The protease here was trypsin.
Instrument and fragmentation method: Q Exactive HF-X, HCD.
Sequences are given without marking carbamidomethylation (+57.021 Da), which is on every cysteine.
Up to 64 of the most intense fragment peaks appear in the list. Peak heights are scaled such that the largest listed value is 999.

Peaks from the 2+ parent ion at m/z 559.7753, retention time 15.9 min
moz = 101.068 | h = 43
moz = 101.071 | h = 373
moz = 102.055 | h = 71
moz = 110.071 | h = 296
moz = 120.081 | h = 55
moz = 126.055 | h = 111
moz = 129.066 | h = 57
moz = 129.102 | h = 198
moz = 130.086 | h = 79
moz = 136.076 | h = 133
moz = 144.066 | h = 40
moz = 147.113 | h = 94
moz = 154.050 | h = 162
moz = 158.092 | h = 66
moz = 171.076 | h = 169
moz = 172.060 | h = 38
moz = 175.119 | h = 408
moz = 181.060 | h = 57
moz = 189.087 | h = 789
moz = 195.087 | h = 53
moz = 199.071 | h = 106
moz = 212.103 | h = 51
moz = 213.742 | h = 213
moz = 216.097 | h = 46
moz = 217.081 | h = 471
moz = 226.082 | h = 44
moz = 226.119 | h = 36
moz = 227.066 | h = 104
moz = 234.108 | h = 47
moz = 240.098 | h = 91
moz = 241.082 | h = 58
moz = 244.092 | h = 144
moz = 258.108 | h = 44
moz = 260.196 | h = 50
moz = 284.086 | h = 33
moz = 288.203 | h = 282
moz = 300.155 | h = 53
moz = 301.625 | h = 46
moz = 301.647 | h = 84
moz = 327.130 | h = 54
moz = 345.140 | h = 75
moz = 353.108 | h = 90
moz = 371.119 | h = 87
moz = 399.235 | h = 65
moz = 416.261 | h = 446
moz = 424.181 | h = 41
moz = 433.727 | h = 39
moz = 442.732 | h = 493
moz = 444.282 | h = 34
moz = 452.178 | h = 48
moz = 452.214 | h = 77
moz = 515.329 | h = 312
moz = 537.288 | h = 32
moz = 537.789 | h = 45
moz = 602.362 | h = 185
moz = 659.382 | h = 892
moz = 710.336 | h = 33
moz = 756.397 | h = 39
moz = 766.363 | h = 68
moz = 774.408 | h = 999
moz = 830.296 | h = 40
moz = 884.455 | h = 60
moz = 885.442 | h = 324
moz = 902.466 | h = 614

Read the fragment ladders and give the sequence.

Taking the precursor at m/z 559.7753 with its charge of 2+, we get a neutral mass of 1117.536 Da.

The y-ion series, read from the C-terminus, with a start of 19.018 (water plus a proton):
y1 175.119: +156.101 = R
y2 288.203: +113.084 = L/I
y3 416.261: +128.058 = Q
y4 515.329: +99.068 = V
y5 602.362: +87.033 = S
y6 659.382: +57.020 = G
y7 774.408: +115.026 = D
y8 902.466: +128.058 = Q
From the final y ion to the full peptide (MH+): 216.08 = a gap that could be D + T, or E + S

Beginning at a proton (1.007), read the b ions from the N-terminus:
b2 217.081: +216.074 = a gap that could be D + T, or E + S
b3 345.140: +128.059 = Q

From these steps alone: [gap 216.074]QDGSVQLR. Leu and Ile weigh the same, so both are written L.

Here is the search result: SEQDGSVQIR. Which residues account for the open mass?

216.074 = SE (calculated 216.075)
Calculated mass 1117.536 Da; observed 1117.536 Da.

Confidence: high, 99%
Identified fragments:
175.119	y(1)+ +R
288.203	y(2)+ +I
416.261	y(3)+ +Q
515.329	y(4)+ +V
602.362	y(5)+ +S
659.382	y(6)+ +G
774.408	y(7)+ +D
902.466	y(8)+ +Q
217.081	b(2)+ +SE
345.140	b(3)+ +Q
158.092	y(1)-NH3+
399.235	y(3)-NH3+
756.397	y(7)-H2O+
884.455	y(8)-H2O+
885.442	y(8)-NH3+
442.732	y(8)-H2O++
199.071	b(2)-H2O+
327.130	b(3)-H2O+
189.087	a(2)+
216.097	internal-QD-CO
240.098	internal-EQ-H2O
244.092	internal-QD
258.108	internal-EQ
101.071	imm Q
102.055	imm E